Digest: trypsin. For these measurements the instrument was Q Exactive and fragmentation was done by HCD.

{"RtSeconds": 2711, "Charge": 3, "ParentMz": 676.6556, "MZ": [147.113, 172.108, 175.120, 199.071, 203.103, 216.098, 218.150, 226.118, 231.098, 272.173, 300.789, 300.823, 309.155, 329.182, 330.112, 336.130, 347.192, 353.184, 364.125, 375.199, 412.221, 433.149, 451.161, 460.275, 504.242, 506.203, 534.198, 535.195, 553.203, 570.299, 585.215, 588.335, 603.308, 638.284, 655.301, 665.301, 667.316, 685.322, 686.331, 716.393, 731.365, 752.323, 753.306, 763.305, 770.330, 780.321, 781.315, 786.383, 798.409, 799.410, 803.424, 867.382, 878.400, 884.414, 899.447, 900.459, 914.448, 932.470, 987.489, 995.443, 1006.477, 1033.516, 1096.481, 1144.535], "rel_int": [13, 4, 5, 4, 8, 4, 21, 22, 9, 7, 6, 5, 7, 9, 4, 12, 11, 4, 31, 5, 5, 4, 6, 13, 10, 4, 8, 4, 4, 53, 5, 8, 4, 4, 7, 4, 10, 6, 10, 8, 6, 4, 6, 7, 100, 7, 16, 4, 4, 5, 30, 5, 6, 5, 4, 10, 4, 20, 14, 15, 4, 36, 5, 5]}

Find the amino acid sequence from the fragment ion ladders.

The precursor at m/z 676.6556 with charge 3+ has a neutral mass of 2026.945 Da.

y series, C-terminal residue first, counted from water plus a proton (19.018):
y1 147.113: +128.095 = K
y2 218.150: +71.037 = A
y3 347.192: +129.042 = E
y4 460.275: +113.083 = L/I
y5 588.335: +128.060 = Q
y6 716.393: +128.058 = Q
y7 803.424: +87.031 = S
y8 932.470: +129.046 = E
y9 1033.516: +101.046 = T
Mass difference, last y ion to MH+: 994.44 = a gap of unknown composition

Here is the b series, read from the N-terminus and starting from a proton (1.007):
b? 412.221: +411.214 = a gap of unknown composition
b? 655.301: +243.080 = a gap that fits D + Q, or E + N (order open)
b? 770.330: +115.029 = D
b? 867.382: +97.052 = P
b? 995.443: +128.061 = Q
b? 1096.481: +101.038 = T

What the steps support is {411.214}{243.080}DPQTESQQLEAK; they leave the rest open. Read L as L or I.

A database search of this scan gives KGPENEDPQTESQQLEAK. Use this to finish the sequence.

411.214: KGPE, 411.212 by calculation
243.080: NE, 243.086 by calculation
Whole peptide: calculated 2026.944 Da, measured 2026.945.

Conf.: firm
Peak annotations: 147.11 [y1], 203.10 [int. TE-CO], 216.10 [int. SQ], 218.15 [y2], 226.12 [int. PQ], 231.10 [int. TE], 329.18 [y3-H2O], 347.19 [y3], 412.22 [b4], 460.28 [y4], 585.22 [int. PENED], 588.34 [y5], 638.28 [b6-NH3], 655.30 [b6], 716.39 [y6], 752.32 [b7-H2O], 753.31 [b7-NH3], 770.33 [b7], 803.42 [y7], 867.38 [b8], 914.45 [y8-H2O], 932.47 [y8], 995.44 [b9], 1033.52 [y9], 1096.48 [b10]
Further peaks fit a co-eluting peptide: ESMQM[+15.9949]QVEAER [z=2] - 175.12 [y1], 375.20 [y3], 504.24 [y4], 603.31 [y5], 731.37 [y6], 878.40 [y7]